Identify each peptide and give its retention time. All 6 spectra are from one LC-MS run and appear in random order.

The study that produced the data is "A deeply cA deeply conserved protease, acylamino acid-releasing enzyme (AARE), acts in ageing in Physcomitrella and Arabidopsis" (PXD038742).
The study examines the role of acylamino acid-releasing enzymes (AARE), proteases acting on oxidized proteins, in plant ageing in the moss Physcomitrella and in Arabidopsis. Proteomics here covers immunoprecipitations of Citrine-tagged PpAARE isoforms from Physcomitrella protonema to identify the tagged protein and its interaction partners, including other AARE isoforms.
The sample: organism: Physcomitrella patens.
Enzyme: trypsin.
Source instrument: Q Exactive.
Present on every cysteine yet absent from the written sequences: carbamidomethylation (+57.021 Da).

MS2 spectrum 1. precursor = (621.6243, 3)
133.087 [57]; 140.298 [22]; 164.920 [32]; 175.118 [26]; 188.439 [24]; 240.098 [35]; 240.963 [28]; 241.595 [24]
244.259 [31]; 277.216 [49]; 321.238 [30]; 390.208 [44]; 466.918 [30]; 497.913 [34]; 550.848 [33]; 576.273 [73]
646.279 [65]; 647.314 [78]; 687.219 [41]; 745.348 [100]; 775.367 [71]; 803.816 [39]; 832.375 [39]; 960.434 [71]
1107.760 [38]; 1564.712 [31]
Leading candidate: DSSRAEVSQQQAGESQR
Est. probability: 99%
Fragment matches:
133.087 [57] unknown; 140.298 [22] unknown; 164.920 [32] unknown; 175.118 [26] y1; 188.439 [24] unknown; 240.098 [35] unknown; 240.963 [28] unknown; 241.595 [24] unknown
244.259 [31] unknown; 277.216 [49] unknown; 321.238 [30] unknown; 390.208 [44] y3; 466.918 [30] unknown; 497.913 [34] unknown; 550.848 [33] unknown; 576.273 [73] y5
646.279 [65] b6; 647.314 [78] y6; 687.219 [41] unknown; 745.348 [100] b7; 775.367 [71] y7; 803.816 [39] unknown; 832.375 [39] b8; 960.434 [71] b9
1107.760 [38] unknown; 1564.712 [31] unknown
RT (min): 24.0

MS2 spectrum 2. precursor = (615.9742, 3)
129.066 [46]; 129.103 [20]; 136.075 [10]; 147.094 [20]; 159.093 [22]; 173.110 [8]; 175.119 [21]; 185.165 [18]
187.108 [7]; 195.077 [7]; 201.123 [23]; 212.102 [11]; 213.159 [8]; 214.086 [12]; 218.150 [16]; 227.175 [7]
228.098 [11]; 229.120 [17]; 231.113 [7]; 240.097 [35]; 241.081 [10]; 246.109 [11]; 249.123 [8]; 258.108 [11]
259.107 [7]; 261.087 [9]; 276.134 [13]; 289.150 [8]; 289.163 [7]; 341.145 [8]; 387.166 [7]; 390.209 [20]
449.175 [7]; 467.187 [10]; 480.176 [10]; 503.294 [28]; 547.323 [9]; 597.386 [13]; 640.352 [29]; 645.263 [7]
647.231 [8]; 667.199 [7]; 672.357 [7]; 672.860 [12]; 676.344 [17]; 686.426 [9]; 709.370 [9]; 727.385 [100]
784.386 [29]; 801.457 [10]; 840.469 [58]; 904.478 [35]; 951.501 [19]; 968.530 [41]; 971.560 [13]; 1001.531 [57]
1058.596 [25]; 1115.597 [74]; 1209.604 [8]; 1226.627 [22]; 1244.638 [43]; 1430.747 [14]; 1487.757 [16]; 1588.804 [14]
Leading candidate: EQTGSVEFQISHLTNR
Est. probability: 99%
Fragment matches:
129.066 [46] unknown; 129.103 [20] unknown; 136.075 [10] unknown; 147.094 [20] unknown; 159.093 [22] unknown; 173.110 [8] unknown; 175.119 [21] y1; 185.165 [18] unknown
187.108 [7] SV internal; 195.077 [7] unknown; 201.123 [23] IS internal; 212.102 [11] unknown; 213.159 [8] unknown; 214.086 [12] unknown; 218.150 [16] unknown; 227.175 [7] unknown
228.098 [11] TGS-H2O internal; 229.120 [17] VE internal; 231.113 [7] unknown; 240.097 [35] b2-H2O; 241.081 [10] b2-NH3; 246.109 [11] TGS internal; 249.123 [8] unknown; 258.108 [11] b2
259.107 [7] unknown; 261.087 [9] unknown; 276.134 [13] FQ internal; 289.150 [8] unknown; 289.163 [7] y2; 341.145 [8] b3-H2O; 387.166 [7] unknown; 390.209 [20] y3
449.175 [7] unknown; 467.187 [10] unknown; 480.176 [10] unknown; 503.294 [28] y4; 547.323 [9] unknown; 597.386 [13] unknown; 640.352 [29] y5; 645.263 [7] unknown
647.231 [8] unknown; 667.199 [7] unknown; 672.357 [7] y11²⁺; 672.860 [12] unknown; 676.344 [17] unknown; 686.426 [9] unknown; 709.370 [9] y6-H2O; 727.385 [100] y6
784.386 [29] unknown; 801.457 [10] unknown; 840.469 [58] y7; 904.478 [35] unknown; 951.501 [19] y8-NH3; 968.530 [41] y8; 971.560 [13] unknown; 1001.531 [57] unknown
1058.596 [25] unknown; 1115.597 [74] y9; 1209.604 [8] unknown; 1226.627 [22] y10-H2O; 1244.638 [43] y10; 1430.747 [14] y12; 1487.757 [16] y13; 1588.804 [14] y14
RT (min): 38.0

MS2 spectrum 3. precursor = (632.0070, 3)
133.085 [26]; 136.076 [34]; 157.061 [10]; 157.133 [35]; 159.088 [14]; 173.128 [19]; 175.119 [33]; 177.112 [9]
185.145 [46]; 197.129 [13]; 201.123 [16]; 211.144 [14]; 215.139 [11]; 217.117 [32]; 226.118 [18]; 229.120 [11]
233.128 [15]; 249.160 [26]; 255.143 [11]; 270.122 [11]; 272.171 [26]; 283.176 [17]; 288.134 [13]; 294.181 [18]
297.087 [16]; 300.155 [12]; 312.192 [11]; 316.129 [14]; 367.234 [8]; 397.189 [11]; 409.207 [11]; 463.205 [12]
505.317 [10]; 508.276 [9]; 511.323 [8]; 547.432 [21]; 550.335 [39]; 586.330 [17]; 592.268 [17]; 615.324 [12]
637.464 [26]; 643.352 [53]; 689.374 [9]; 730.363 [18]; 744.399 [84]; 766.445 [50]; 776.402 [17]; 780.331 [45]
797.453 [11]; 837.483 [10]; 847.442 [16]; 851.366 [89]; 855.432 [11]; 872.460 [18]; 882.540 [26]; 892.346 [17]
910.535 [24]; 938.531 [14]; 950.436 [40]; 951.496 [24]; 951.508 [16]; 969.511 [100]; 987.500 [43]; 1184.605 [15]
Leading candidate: ALDPLTVTNPQTGSQVPR
Est. probability: 99%
Fragment matches:
133.085 [26] unknown; 136.076 [34] unknown; 157.061 [10] unknown; 157.133 [35] a2; 159.088 [14] unknown; 173.128 [19] unknown; 175.119 [33] y1; 177.112 [9] unknown
185.145 [46] unknown; 197.129 [13] unknown; 201.123 [16] unknown; 211.144 [14] unknown; 215.139 [11] unknown; 217.117 [32] unknown; 226.118 [18] unknown; 229.120 [11] unknown
233.128 [15] unknown; 249.160 [26] unknown; 255.143 [11] y2-NH3; 270.122 [11] unknown; 272.171 [26] y2; 283.176 [17] unknown; 288.134 [13] unknown; 294.181 [18] PLT-H2O internal
297.087 [16] unknown; 300.155 [12] b3; 312.192 [11] PLT internal; 316.129 [14] unknown; 367.234 [8] unknown; 397.189 [11] unknown; 409.207 [11] unknown; 463.205 [12] unknown
505.317 [10] unknown; 508.276 [9] unknown; 511.323 [8] unknown; 547.432 [21] unknown; 550.335 [39] unknown; 586.330 [17] y5; 592.268 [17] unknown; 615.324 [12] unknown
637.464 [26] unknown; 643.352 [53] y6; 689.374 [9] unknown; 730.363 [18] unknown; 744.399 [84] y7; 766.445 [50] unknown; 776.402 [17] unknown; 780.331 [45] unknown
797.453 [11] unknown; 837.483 [10] unknown; 847.442 [16] unknown; 851.366 [89] unknown; 855.432 [11] unknown; 872.460 [18] y8; 882.540 [26] unknown; 892.346 [17] unknown
910.535 [24] unknown; 938.531 [14] unknown; 950.436 [40] unknown; 951.496 [24] y9-H2O; 951.508 [16] unknown; 969.511 [100] y9; 987.500 [43] unknown; 1184.605 [15] y11
RT (min): 37.7

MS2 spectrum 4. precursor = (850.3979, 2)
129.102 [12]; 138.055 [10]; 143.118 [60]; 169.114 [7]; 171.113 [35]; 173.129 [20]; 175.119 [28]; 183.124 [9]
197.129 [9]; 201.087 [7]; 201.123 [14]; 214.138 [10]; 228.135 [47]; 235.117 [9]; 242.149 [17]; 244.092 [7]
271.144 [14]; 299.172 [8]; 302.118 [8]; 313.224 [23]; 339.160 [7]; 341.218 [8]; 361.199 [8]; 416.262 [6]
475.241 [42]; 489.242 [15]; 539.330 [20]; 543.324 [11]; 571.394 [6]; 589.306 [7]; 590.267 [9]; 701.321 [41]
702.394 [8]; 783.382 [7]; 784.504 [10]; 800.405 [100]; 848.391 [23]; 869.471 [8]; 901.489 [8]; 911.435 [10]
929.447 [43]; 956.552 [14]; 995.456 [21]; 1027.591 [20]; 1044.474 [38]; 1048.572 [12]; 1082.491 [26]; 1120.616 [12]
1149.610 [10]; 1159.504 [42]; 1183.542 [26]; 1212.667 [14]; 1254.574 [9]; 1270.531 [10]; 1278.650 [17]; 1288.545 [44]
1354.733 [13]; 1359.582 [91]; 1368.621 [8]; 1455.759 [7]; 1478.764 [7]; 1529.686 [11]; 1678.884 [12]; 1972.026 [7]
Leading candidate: AVGIAEDDEPLDNWR
Est. probability: 99%
Fragment matches:
129.102 [12] unknown; 138.055 [10] unknown; 143.118 [60] a2; 169.114 [7] unknown; 171.113 [35] b2; 173.129 [20] unknown; 175.119 [28] y1; 183.124 [9] unknown
197.129 [9] unknown; 201.087 [7] AE internal; 201.123 [14] unknown; 214.138 [10] unknown; 228.135 [47] b3; 235.117 [9] unknown; 242.149 [17] unknown; 244.092 [7] unknown
271.144 [14] unknown; 299.172 [8] unknown; 302.118 [8] unknown; 313.224 [23] a4; 339.160 [7] unknown; 341.218 [8] b4; 361.199 [8] y2; 416.262 [6] unknown
475.241 [42] y3; 489.242 [15] unknown; 539.330 [20] unknown; 543.324 [11] unknown; 571.394 [6] unknown; 589.306 [7] unknown; 590.267 [9] y4; 701.321 [41] unknown
702.394 [8] unknown; 783.382 [7] y6-NH3; 784.504 [10] unknown; 800.405 [100] y6; 848.391 [23] unknown; 869.471 [8] unknown; 901.489 [8] unknown; 911.435 [10] y7-H2O
929.447 [43] y7; 956.552 [14] unknown; 995.456 [21] unknown; 1027.591 [20] unknown; 1044.474 [38] y8; 1048.572 [12] unknown; 1082.491 [26] unknown; 1120.616 [12] unknown
1149.610 [10] unknown; 1159.504 [42] y9; 1183.542 [26] unknown; 1212.667 [14] unknown; 1254.574 [9] unknown; 1270.531 [10] y10-H2O; 1278.650 [17] unknown; 1288.545 [44] y10
1354.733 [13] unknown; 1359.582 [91] y11; 1368.621 [8] unknown; 1455.759 [7] unknown; 1478.764 [7] unknown; 1529.686 [11] y13; 1678.884 [12] unknown; 1972.026 [7] unknown
Likely co-fragmented peptide: QLDQGQAGDNVGLLIR, 2+, precursor 848.95. Ions: b2 242.149, y5 571.394, y7 784.504, y9 956.552, y10 1027.591, b12 1183.542, y12 1212.667, y14 1455.759
RT (min): 39.1

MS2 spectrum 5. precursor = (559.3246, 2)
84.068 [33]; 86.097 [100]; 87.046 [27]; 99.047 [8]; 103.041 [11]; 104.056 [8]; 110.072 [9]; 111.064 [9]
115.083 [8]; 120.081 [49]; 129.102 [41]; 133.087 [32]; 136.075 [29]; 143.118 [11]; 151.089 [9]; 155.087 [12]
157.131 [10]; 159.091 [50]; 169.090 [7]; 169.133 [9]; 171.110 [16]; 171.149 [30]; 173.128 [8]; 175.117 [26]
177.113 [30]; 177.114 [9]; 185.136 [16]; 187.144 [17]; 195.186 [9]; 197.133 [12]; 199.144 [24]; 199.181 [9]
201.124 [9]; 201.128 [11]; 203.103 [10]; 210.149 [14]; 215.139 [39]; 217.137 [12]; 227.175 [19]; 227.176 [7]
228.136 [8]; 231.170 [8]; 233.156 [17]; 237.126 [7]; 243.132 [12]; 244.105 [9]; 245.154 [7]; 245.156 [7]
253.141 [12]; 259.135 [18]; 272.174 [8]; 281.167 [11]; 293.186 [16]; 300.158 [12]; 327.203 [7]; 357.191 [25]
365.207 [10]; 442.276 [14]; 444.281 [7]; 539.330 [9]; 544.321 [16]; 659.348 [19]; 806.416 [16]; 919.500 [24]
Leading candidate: VVLFDLQQR
Est. probability: 99%
Fragment matches:
84.068 [33] unknown; 86.097 [100] immonium L/I; 87.046 [27] unknown; 99.047 [8] unknown; 103.041 [11] unknown; 104.056 [8] unknown; 110.072 [9] unknown; 111.064 [9] unknown
115.083 [8] unknown; 120.081 [49] immonium F; 129.102 [41] unknown; 133.087 [32] unknown; 136.075 [29] unknown; 143.118 [11] unknown; 151.089 [9] unknown; 155.087 [12] unknown
157.131 [10] unknown; 159.091 [50] unknown; 169.090 [7] unknown; 169.133 [9] unknown; 171.110 [16] unknown; 171.149 [30] a2; 173.128 [8] unknown; 175.117 [26] y1
177.113 [30] unknown; 177.114 [9] unknown; 185.136 [16] unknown; 187.144 [17] unknown; 195.186 [9] unknown; 197.133 [12] unknown; 199.144 [24] b2; 199.181 [9] unknown
201.124 [9] unknown; 201.128 [11] unknown; 203.103 [10] unknown; 210.149 [14] unknown; 215.139 [39] unknown; 217.137 [12] unknown; 227.175 [19] unknown; 227.176 [7] unknown
228.136 [8] unknown; 231.170 [8] unknown; 233.156 [17] unknown; 237.126 [7] unknown; 243.132 [12] unknown; 244.105 [9] unknown; 245.154 [7] unknown; 245.156 [7] unknown
253.141 [12] unknown; 259.135 [18] unknown; 272.174 [8] unknown; 281.167 [11] unknown; 293.186 [16] unknown; 300.158 [12] unknown; 327.203 [7] unknown; 357.191 [25] unknown
365.207 [10] unknown; 442.276 [14] unknown; 444.281 [7] unknown; 539.330 [9] unknown; 544.321 [16] y4; 659.348 [19] y5; 806.416 [16] y6; 919.500 [24] y7
RT (min): 40.4

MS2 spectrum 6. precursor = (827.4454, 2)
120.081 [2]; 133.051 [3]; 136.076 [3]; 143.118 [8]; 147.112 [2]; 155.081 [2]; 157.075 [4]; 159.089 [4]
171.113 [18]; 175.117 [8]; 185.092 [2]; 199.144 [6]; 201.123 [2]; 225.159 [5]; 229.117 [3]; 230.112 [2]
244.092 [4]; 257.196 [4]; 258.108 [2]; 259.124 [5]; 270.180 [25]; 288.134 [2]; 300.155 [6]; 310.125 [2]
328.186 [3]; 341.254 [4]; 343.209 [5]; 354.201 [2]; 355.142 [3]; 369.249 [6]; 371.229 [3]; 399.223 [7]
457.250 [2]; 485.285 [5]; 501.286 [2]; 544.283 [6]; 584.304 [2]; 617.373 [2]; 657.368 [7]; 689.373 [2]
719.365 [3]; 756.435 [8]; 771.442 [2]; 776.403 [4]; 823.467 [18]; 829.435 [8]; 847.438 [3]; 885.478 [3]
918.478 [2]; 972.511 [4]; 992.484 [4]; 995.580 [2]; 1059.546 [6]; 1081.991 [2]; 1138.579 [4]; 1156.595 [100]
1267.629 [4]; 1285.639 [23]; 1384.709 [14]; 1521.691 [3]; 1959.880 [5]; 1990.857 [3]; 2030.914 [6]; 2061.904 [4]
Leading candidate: AVVVEPSSEVLSNPAR
Est. probability: 99%
Fragment matches:
120.081 [2] unknown; 133.051 [3] unknown; 136.076 [3] unknown; 143.118 [8] a2; 147.112 [2] unknown; 155.081 [2] unknown; 157.075 [4] unknown; 159.089 [4] unknown
171.113 [18] b2; 175.117 [8] y1; 185.092 [2] PS internal; 199.144 [6] VV internal; 201.123 [2] LS internal; 225.159 [5] unknown; 229.117 [3] VE internal; 230.112 [2] unknown
244.092 [4] unknown; 257.196 [4] unknown; 258.108 [2] unknown; 259.124 [5] unknown; 270.180 [25] b3; 288.134 [2] unknown; 300.155 [6] unknown; 310.125 [2] unknown
328.186 [3] VVE internal; 341.254 [4] a4; 343.209 [5] y3; 354.201 [2] unknown; 355.142 [3] unknown; 369.249 [6] b4; 371.229 [3] unknown; 399.223 [7] unknown
457.250 [2] y4; 485.285 [5] unknown; 501.286 [2] unknown; 544.283 [6] y5; 584.304 [2] unknown; 617.373 [2] unknown; 657.368 [7] y6; 689.373 [2] unknown
719.365 [3] unknown; 756.435 [8] y7; 771.442 [2] unknown; 776.403 [4] unknown; 823.467 [18] unknown; 829.435 [8] unknown; 847.438 [3] unknown; 885.478 [3] y8
918.478 [2] unknown; 972.511 [4] y9; 992.484 [4] unknown; 995.580 [2] unknown; 1059.546 [6] y10; 1081.991 [2] unknown; 1138.579 [4] y11-H2O; 1156.595 [100] y11
1267.629 [4] y12-H2O; 1285.639 [23] y12; 1384.709 [14] y13; 1521.691 [3] unknown; 1959.880 [5] unknown; 1990.857 [3] unknown; 2030.914 [6] unknown; 2061.904 [4] unknown
RT (min): 35.6